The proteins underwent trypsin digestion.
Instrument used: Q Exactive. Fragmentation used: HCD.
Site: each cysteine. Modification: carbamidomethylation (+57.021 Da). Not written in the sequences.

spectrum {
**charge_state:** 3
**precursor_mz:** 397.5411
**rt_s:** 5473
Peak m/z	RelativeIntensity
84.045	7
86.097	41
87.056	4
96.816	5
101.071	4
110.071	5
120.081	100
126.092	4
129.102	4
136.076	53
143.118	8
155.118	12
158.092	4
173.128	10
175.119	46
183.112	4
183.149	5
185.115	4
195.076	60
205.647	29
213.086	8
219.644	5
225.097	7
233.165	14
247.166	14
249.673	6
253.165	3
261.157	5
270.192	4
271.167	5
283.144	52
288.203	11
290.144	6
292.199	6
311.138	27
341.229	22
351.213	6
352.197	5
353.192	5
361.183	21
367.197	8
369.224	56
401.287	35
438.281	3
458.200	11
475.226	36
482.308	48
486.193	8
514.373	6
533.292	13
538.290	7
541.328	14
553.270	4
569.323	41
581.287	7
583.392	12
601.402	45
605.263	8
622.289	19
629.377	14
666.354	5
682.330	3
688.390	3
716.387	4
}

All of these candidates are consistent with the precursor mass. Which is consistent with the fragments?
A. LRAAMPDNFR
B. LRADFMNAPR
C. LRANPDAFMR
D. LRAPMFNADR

D

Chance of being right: 0.99
Peak identities: 86.097 immonium L/I; 87.056 immonium N; 120.081 immonium F; 158.092 y1-NH3; 175.119 y1; 219.644 b4++; 253.165 b2-NH3; 270.192 b2; 290.144 y2; 341.229 b3; 361.183 y3; 438.281 b4; 458.200 y4-NH3; 475.226 y4; 541.328 a5; 569.323 b5; 605.263 y5-NH3; 622.289 y5; 716.387 b6